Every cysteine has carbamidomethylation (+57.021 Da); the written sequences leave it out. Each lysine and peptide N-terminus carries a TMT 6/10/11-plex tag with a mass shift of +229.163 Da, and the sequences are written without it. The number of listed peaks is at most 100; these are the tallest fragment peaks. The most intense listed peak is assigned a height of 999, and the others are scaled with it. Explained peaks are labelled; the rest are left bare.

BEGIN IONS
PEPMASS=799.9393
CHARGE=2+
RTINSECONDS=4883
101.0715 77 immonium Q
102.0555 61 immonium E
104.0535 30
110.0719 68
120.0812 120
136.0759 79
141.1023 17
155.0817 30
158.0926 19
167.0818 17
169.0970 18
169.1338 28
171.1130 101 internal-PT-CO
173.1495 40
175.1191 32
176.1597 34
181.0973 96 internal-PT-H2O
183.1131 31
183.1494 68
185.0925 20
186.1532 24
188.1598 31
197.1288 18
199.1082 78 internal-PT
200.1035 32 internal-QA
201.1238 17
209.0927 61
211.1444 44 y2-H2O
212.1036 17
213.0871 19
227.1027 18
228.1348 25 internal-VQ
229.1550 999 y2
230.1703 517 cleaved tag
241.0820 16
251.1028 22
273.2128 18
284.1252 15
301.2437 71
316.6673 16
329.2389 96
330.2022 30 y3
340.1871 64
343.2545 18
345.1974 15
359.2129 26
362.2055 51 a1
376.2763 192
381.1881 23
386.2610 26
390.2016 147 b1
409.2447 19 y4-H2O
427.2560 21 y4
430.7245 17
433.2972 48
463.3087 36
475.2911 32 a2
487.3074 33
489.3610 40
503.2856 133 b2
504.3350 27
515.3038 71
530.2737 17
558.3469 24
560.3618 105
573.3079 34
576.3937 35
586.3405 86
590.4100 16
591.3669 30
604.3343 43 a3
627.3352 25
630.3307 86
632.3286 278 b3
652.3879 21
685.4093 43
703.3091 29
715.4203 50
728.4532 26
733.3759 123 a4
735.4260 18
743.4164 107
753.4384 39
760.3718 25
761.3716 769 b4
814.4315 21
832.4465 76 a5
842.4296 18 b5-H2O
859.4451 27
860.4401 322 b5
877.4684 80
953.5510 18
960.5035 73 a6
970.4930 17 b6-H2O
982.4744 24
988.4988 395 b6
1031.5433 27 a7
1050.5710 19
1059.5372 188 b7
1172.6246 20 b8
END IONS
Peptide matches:
* CLEEVQALPTPL - 99%
PTMs: only the fixed ones
Chemical formula: C68[13C]4H120N15[15N]O22S
Monoisotopic mass: 1597.8588 Da
Mass error: +3.3 ppm
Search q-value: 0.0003
Source protein: H/ACA ribonucleoprotein complex subunit 2 (Nhp2, Q9CRB2)
Protein positions: 142-153
Species: Mus musculus
Order taken from the database: P11-L12

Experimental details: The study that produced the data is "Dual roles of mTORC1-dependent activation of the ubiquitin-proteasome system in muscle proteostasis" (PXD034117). The material is from Mus musculus. Recorded for this sample: material: skeletal muscle. Cleaved with trypsin. Instrument | Q Exactive HF.